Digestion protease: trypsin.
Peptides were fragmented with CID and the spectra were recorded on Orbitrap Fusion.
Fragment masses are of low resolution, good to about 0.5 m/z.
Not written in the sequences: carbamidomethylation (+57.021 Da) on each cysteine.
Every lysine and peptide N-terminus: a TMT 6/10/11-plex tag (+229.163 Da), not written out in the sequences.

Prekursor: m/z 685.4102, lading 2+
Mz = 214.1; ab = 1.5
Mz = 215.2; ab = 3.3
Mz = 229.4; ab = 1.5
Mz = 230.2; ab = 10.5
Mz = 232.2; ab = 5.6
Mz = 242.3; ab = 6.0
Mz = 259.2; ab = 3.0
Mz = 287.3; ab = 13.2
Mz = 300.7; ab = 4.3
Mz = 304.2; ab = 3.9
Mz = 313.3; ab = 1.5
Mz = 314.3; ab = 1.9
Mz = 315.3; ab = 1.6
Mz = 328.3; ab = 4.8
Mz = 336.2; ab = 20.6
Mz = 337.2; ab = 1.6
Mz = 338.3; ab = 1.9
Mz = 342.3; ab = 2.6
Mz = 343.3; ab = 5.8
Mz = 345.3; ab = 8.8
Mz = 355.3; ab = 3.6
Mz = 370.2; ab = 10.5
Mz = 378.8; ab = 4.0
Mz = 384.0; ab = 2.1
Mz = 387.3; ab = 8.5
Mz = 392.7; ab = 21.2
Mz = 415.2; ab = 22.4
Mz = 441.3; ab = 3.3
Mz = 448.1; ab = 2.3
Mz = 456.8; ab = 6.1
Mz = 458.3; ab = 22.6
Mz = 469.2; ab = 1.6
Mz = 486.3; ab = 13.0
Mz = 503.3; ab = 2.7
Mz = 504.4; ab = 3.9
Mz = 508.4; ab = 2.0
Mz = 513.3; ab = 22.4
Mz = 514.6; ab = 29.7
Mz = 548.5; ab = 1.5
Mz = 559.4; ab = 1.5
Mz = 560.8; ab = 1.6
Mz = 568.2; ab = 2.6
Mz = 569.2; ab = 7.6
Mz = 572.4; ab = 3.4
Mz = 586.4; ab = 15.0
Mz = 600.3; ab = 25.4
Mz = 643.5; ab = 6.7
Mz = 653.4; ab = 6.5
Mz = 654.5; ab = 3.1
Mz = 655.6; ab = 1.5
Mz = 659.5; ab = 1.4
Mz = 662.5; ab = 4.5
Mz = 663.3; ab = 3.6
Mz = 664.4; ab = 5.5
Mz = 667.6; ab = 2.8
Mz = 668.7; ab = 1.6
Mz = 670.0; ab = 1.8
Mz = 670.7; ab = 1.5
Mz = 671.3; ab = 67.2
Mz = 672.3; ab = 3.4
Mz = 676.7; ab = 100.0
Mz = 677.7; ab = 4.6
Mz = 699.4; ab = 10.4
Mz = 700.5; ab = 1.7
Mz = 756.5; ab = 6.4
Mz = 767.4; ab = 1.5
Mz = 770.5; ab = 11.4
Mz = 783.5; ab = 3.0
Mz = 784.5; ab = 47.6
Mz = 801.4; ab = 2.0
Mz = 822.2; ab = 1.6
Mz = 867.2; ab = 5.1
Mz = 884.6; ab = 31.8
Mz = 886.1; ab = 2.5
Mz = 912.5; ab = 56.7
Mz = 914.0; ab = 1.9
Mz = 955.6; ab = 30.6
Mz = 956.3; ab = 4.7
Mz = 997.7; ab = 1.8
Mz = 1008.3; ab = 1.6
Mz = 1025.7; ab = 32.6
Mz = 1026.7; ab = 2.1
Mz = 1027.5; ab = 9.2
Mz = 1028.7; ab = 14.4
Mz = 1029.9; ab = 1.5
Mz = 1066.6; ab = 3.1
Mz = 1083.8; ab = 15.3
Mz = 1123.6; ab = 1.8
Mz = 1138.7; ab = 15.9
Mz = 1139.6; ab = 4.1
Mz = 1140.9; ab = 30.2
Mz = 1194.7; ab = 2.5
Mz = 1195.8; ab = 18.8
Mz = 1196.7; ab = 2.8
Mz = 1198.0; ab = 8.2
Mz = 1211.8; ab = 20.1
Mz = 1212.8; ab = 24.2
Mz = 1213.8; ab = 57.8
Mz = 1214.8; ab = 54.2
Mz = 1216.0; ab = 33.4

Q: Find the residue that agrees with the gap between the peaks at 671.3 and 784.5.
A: A residue mass of 113.1, that of leucine or isoleucine (L/I), matches the observed gap of 113.2.

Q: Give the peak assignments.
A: 232.2 (y2 +GR), 345.3 (y3 +L), 586.4 (y5 +QL), 699.4 (y6 +I), 770.5 (y7 +A), 884.6 (y8 +N), 955.6 (y9 +A), 1083.8 (y10 +Q), 287.3 (b1 +G), 415.2 (b2 +Q), 486.3 (b3 +A), 600.3 (b4 +N), 671.3 (b5 +A), 784.5 (b6 +I), 912.5 (b7 +Q), 1025.7 (b8 +L), 1138.7 (b9 +L), 1195.8 (b10 +G), 215.2 (y2-NH3), 328.3 (y3-NH3), 441.3 (y4-NH3), 1066.6 (y10-NH3), 653.4 (b5-H2O), 259.2 (a1), 387.3 (a2), 572.4 (a4), 643.5 (a5), 756.5 (a6), 458.3 (y4 or a3), 676.7 (prec-H2O²⁺), 672.3 (b5+i), 700.5 (y6+i), 1026.7 (b8+i), 1139.6 (b9+i), 1196.7 (b10+i)

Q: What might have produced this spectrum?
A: GQANAIQLLGR - 0.99

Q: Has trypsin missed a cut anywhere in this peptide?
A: Zero.

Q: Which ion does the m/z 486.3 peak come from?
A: The peak at m/z 486.3 is assigned to b3, which represents the first 3 residues (GQA), charge 1+.